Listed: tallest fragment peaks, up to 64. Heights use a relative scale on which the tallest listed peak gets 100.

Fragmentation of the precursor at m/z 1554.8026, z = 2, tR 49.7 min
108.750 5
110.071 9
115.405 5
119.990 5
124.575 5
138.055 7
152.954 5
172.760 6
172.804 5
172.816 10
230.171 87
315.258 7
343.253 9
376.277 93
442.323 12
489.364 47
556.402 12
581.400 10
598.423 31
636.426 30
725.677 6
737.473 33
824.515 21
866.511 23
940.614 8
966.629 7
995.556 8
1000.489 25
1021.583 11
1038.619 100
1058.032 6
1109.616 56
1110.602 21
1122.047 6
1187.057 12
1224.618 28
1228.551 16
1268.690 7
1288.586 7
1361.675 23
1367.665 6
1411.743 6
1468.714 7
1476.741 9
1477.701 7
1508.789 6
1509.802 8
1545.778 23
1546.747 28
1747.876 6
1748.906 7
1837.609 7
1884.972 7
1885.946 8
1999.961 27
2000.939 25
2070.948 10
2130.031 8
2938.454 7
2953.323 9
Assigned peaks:
mz,ion
110.07,imm(H)
230.17,intact tag
315.26,a1
343.25,b1
376.28,y1
442.32,b2
489.36,y2
581.40,b3-NH3
598.42,b3
636.43,y3
737.47,y4
824.52,b5
866.51,y5
995.56,y6
1000.49,b15++
1021.58,b7-NH3
1038.62,b7
1109.62,y7
1122.05,b17++
1224.62,y8
1228.55,b19-NH3++
1361.68,y9
1411.74,b10-NH3
1545.78,p-H2O++
1747.88,b13
1884.97,b14
1999.96,b15
2070.95,y15
Sequence: [+229.1629]-LVRPEVDVMC[+57.0215]TAFHDNEETFLK[+229.1629]
P(correct): 99%
Next best: none
Modifications: a TMT 6/10/11-plex tag on the N-terminus, carbamidomethylation on C10 and a TMT 6/10/11-plex tag on K22; Monoisotopic mass: 3107.5826 Da; Intensity explained: 73%; Protein's organism: Homo sapiens; Stretches of unproven order: P4-E5, V6-D7, V8-F13

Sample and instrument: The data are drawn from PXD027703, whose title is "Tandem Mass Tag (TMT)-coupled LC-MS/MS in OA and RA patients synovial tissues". Sample species: Homo sapiens. Experimental condition: run type: fraction series; material: synovial tissue; mixed groups: rheumatoid arthritis pools and osteoarthritis pools; extract: high pH reversed-phase peptide fraction. Peptides were produced with trypsin as the protease. Acquisition: HCD on Q Exactive.